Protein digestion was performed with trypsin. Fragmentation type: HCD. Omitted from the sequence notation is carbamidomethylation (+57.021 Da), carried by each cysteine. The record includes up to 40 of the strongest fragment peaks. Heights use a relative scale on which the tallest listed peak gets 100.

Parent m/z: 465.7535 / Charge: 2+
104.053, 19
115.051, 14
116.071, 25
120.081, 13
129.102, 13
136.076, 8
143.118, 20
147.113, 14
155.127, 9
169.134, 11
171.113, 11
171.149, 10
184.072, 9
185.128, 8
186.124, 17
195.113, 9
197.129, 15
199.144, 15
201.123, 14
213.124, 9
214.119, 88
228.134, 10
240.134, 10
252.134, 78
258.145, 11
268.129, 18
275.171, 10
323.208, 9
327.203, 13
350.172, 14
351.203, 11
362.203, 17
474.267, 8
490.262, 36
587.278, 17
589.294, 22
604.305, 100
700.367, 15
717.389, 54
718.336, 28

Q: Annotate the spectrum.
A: 147.113: y1 +K | 275.171: y2 +Q | 362.203: y3 +S | 490.262: y5 +GA | 604.305: y6 +N | 717.389: y7 +L | 214.119: b2 +(+43.01)-GL | 327.203: b3 +L | 129.102: y1-H2O | 258.145: y2-NH3 | 587.278: y6-NH3 | 700.367: y7-NH3 | 186.124: a2 | 228.134: internal LN

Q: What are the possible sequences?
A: (+43.01)-GLLNGASQK (99%)

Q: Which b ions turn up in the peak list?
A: b2 and b3.

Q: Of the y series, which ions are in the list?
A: y1, y2, y3, y5, y6 and y7.

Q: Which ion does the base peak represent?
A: At m/z 604.305: y6, corresponding to the last 6 residues (NGASQK), charge 1+.